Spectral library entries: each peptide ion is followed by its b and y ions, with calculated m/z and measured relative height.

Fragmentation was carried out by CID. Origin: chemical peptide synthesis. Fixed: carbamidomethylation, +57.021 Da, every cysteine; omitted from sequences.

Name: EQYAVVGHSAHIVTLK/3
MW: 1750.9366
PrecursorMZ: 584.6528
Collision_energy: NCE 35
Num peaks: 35
181.1259 1 y3^2+
258.1085 3 b2
260.1969 5 y2
287.2021 1 y5^2+
355.7316 5 y6^2+
361.2445 3 y3
391.2502 2 y7^2+
421.1718 3 b3
434.7662 4 y8^2+
442.7167 2 b8^2+
460.3130 5 y4
486.2327 2 b9^2+
492.2089 3 b4
503.2956 13 y9^2+
531.8063 76 y10^2+
573.3970 100 y5
581.3406 39 y11^2+
590.2807 1 b11^2+
591.2773 1 b5
630.8748 69 y12^2+
666.3933 54 y13^2+
690.3457 3 b6
696.3569 2 b13^2+
710.4559 6 y6
746.8808 2 b14^2+
747.9250 81 y14^2+
781.4930 6 y7
803.4229 7 b15^2+
868.5251 7 y8
884.4261 1 b8
971.4581 1 b9
1005.5840 1 y9
1042.4952 1 b10
1062.6055 1 y10
1161.6738 1 y11

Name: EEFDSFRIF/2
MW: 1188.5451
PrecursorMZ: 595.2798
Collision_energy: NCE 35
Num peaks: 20
259.0925 12 b2
279.1703 63 y2
291.6736 1 y4^2+
392.7030 1 y6^2+
406.1609 6 b3
435.2714 100 y3
456.1983 19 b7^2+
466.2372 17 y7^2+
512.7404 80 b8^2+
521.1878 23 b4
530.7585 4 y8^2+
582.3398 55 y4
608.2198 5 b5
669.3719 52 y5
755.2883 5 b6
784.3988 35 y6
911.3893 21 b7
931.4672 32 y7
1024.4734 19 b8
1060.5098 1 y8

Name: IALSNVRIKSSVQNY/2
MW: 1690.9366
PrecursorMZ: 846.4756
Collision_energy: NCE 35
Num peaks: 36
296.1241 4 y2
298.2125 2 b3
377.7321 1 b7^2+
385.2445 1 b4
413.2087 1 y7^2+
424.1827 10 y3
434.2742 1 b8^2+
498.3217 2 b9^2+
499.2875 7 b5
523.2511 4 y4
541.8376 1 b10^2+
585.3537 1 b11^2+
597.3355 2 y10^2+
598.3559 7 b6
610.2831 4 y5
654.3569 4 y11^2+
697.3151 18 y6
697.8730 18 y12^2+
698.9172 23 b13^2+
754.4150 74 y13^2+
754.4570 74 b7
755.9387 41 b14^2+
789.9335 17 y14^2+
825.4101 16 y7
867.5411 30 b8
938.4942 8 y8
995.6360 100 b9
1082.6681 20 b10
1094.5953 19 y9
1169.7001 11 b11
1193.6637 8 y10
1268.7686 56 b12
1307.7067 6 y11
1394.7386 8 y12
1396.8270 9 b13
1507.8228 2 y13

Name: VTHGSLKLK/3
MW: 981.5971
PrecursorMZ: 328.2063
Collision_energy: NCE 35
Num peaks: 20
147.1128 4 y1
198.1055 1 b4^2+
201.1234 17 b2
241.6215 1 b5^2+
251.1916 4 y4^2+
260.1969 4 y2
298.1635 28 b6^2+
338.1823 1 b3
362.2110 2 b7^2+
388.2918 5 y3
391.7478 100 y7^2+
395.2037 1 b4
418.7531 5 b8^2+
442.2716 73 y8^2+
482.2358 1 b5
501.3759 1 y4
588.4079 1 y5
595.3198 1 b6
645.4294 5 y6
723.4148 1 b7

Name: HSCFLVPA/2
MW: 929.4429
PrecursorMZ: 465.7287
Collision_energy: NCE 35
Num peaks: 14
187.1077 44 y2
225.0982 1 b2
286.1761 2 y3
323.1443 1 b5^2+
372.6785 3 b6^2+
385.1289 1 b3
399.2602 1 y4
421.2049 7 b7^2+
532.1973 1 b4
546.3286 1 y5
645.2814 3 b5
706.3593 1 y6
744.3497 100 b6
793.3913 1 y7

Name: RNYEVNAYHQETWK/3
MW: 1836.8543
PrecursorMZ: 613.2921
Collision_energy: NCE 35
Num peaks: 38
271.1513 2 b2
282.1323 2 b4^2+
282.1448 2 y4^2+
331.6665 7 b5^2+
333.1921 12 y2
388.6879 6 b6^2+
414.7036 55 y6^2+
424.2065 23 b7^2+
434.2146 31 b3
434.2398 31 y3
496.2352 34 y7^2+
505.7382 3 b8^2+
531.7538 10 y8^2+
563.2573 74 b4
563.2824 74 y4
574.2676 38 b9^2+
588.7753 22 y9^2+
638.2969 52 b10^2+
638.3094 52 y10^2+
662.3256 29 b5
691.3409 59 y5
702.8182 68 b11^2+
702.8307 68 y11^2+
753.3420 52 b12^2+
776.3686 41 b6
784.3624 2 y12^2+
828.3999 100 y6
841.3839 9 y13^2+
847.4057 78 b7
991.4632 23 y7
1010.4690 54 b8
1062.5004 7 y8
1147.5280 7 b9
1176.5432 4 y9
1275.5865 1 b10
1275.6117 1 y10
1404.6292 1 b11
1404.6543 1 y11

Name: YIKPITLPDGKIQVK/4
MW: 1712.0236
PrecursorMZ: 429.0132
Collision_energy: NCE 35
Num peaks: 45
147.1128 1 y1
203.1284 1 b3^2+
224.8183 1 y6^3+
244.1656 1 y4^2+
246.1812 1 y2
251.6548 1 b4^2+
263.1606 1 y7^3+
277.1547 8 b2
295.5115 28 y8^3+
308.1969 3 b5^2+
308.2130 3 y5^2+
333.2062 3 y9^3+
336.7238 83 y6^2+
358.7207 5 b6^2+
366.8888 2 y10^3+
374.2398 1 y3
394.2372 5 y7^2+
404.5835 1 y11^3+
405.2496 1 b3
409.5763 1 b11^3+
415.2627 12 b7^2+
442.7636 100 y8^2+
447.2710 1 b12^3+
463.7891 1 b8^2+
479.6327 20 y13^3+
487.3239 5 y4
499.3057 10 y9^2+
502.3024 1 b4
517.3274 7 y14^3+
521.3026 13 b9^2+
549.8134 21 b10^2+
549.8295 21 y10^2+
606.3715 1 y11^2+
613.8608 1 b11^2+
615.3865 4 b5
615.4188 4 y5
654.8979 9 y12^2+
670.4028 1 b12^2+
672.4403 4 y6
716.4341 13 b6
734.4321 1 b13^2+
787.4672 2 y7
829.5182 14 b7
884.5200 1 y8
1041.5979 1 b9